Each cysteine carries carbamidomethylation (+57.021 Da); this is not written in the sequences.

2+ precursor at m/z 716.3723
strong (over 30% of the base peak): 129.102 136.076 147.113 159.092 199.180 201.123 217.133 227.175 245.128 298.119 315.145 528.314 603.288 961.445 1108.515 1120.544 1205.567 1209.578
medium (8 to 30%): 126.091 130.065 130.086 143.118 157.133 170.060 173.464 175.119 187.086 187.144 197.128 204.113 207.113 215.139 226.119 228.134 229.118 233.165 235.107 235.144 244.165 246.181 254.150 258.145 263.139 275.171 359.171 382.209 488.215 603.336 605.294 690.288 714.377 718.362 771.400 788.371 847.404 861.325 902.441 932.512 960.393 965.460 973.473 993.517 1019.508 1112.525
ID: IIPFNEDEEVVK 99%
Mods: none; Calculated monoisotopic mass: 1430.7293 Da; Cleavages seen: 8 of 11; Peptide ends: one end was not made by the enzyme
Peak annotations:
| m/z | ion |
|---|---|
| 129.102 | y1-H2O |
| 130.086 | y1-NH3 |
| 147.113 | y1 |
| 199.180 | a2 |
| 227.175 | b2 |
| 246.181 | y2 |
| 359.171 | int. PFN |
| 488.215 | int. PFNE |
| 603.288 | y10^2+ |
| 603.336 | y5 |
| 714.377 | b6 |
| 718.362 | y6 |
| 847.404 | y7 |
| 961.445 | y8 |
| 1108.515 | y9 |
| 1205.567 | y10 |

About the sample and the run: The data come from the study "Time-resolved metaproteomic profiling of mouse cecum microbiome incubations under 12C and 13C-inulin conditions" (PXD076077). Protease: trypsin. Measured on Orbitrap Fusion (HCD).